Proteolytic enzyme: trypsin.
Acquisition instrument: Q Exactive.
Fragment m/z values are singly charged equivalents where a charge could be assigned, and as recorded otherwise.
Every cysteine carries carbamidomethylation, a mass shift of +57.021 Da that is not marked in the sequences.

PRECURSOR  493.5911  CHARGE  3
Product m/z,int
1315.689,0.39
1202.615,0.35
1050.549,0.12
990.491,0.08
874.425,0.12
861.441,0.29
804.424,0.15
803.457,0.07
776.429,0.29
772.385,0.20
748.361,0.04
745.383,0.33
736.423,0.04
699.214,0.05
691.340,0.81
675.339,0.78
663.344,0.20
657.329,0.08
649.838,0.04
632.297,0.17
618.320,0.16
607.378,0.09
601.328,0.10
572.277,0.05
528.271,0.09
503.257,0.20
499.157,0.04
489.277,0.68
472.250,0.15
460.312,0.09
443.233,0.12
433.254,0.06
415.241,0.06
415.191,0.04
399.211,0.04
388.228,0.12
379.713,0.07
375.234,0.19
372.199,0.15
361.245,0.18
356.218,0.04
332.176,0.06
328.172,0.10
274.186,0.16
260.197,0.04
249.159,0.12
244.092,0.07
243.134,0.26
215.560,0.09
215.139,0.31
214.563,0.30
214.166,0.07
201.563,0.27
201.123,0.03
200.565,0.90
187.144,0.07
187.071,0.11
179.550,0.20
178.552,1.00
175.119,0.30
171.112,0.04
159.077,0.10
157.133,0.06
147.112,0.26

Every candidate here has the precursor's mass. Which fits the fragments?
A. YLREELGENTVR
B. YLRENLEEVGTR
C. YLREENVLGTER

Final answer: A, YLREELGENTVR. Compare the matched b and y ions: 13 for A, 4 for B and 5 for C.

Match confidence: firm
Fragment matches: y1 (175.12); y2 (274.19); y3 (375.23); y4 (489.28); y5 (618.32); y6 (675.34); y10 (1202.62); y11 (1315.69); b3 (433.25); b5 (691.34); b6 (804.42); b7 (861.44); b8 (990.49); y4-NH3 (472.25); y6-H2O (657.33); y11-NH3++ (649.84); b3-H2O (415.24); a2 (249.16); a5 (663.34); a6 (776.43); internal-REE (415.19)